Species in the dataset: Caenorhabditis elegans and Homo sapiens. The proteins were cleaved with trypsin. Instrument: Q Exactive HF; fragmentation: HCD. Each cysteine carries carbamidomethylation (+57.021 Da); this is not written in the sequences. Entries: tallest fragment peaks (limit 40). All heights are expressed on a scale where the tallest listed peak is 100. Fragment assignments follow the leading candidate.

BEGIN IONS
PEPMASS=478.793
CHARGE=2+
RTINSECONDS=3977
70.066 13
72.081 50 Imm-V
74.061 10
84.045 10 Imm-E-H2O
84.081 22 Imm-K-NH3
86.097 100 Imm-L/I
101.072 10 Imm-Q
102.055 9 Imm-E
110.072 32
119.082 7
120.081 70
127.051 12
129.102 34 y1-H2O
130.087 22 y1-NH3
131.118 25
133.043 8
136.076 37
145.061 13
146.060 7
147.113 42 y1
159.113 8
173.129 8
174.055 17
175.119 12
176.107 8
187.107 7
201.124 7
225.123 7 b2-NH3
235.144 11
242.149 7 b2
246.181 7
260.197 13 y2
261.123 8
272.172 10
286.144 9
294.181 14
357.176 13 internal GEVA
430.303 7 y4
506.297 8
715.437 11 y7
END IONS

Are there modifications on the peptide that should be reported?
No, there is none to report.

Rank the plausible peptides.
LQGEVAVLK (95%)

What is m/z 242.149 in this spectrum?
Peak at m/z 242.149, assigned b2: the first 2 residues (LQ), charge 1+.